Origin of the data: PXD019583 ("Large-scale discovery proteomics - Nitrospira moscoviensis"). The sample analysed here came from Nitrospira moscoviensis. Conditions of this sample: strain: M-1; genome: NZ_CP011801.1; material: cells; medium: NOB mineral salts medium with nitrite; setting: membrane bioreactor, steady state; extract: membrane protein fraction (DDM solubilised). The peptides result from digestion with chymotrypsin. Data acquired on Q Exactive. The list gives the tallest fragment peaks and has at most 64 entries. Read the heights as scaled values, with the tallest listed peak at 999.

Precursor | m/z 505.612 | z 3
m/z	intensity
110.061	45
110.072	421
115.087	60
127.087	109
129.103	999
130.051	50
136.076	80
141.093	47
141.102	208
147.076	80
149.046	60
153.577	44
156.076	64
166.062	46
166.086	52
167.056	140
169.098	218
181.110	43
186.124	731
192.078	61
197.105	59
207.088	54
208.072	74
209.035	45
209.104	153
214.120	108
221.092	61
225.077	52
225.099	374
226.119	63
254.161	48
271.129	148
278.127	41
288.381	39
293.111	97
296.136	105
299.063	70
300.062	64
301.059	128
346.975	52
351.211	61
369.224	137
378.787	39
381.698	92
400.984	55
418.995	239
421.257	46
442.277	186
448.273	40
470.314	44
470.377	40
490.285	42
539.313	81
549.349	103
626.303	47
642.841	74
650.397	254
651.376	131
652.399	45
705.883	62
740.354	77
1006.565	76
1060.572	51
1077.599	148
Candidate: NVSHANNKTKRVF
Confidence: 0.99
Mods: none | Molecular formula: C65H107N23O19 | Calculated monoisotopic mass: 1513.8114 Da | Protein's organism: Nitrospira moscoviensis | Neutral mass: 1513.814 Da | Residues whose order the peaks leave open: N1-V2, S3-H4, N6-K8, R11-V12
What each peak is: 110.07 -> H immonium | 166.09 -> y1 | 186.12 -> a2 | 214.12 -> b2 | 278.13 -> internal SHA-H2O | 296.14 -> internal SHA | 421.26 -> y3 | 539.31 -> y9 2+ | 549.35 -> y4 | 642.84 -> y11-NH3 2+ | 650.40 -> y5 | 1006.57 -> y8 | 1060.57 -> y9-NH3 | 1077.60 -> y9